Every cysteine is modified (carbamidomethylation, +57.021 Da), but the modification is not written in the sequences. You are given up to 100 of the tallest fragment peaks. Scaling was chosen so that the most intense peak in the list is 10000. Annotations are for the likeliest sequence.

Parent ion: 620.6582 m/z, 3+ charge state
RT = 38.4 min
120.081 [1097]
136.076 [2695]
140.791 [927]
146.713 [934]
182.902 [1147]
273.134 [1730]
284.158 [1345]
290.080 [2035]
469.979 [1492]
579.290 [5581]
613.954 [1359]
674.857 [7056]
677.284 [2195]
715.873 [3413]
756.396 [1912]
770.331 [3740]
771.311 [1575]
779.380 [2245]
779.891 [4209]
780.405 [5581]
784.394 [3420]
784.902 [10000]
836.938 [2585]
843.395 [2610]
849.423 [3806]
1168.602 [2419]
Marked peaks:
mz,ion
579.29,y5
715.87,y13^2+
779.89,y14^2+ +Q
1168.60,b11
284.16,b3-18
136.08,Y immonium
ID: TSLQGEREPGLLPYGSR
Conf.: very likely, 90%
Also possible: none found
Modifications: none | Chemical formula: C80H130N24O27 | Calculated monoisotopic mass: 1858.9537 Da | Precursor error: -0.5 ppm | Explained intensity: 26% | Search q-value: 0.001 | Organism: Homo sapiens

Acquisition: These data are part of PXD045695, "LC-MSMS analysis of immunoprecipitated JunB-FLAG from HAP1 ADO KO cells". Material from Homo sapiens was analysed. Conditions of this sample: strain: HAP1; material: cells; genotype: ADO knockout, transfected with JUNB-FLAG plasmid; health: chronic myelogenous leukemia derived cell line; treatment: non-targeting control siRNA; dose: 25 nM siRNA; medium: IMDM; extract: JUNB-FLAG immunoprecipitation (Flag-Trap), Arg-C digest. Instrument = Orbitrap Eclipse; fragmentation = HCD.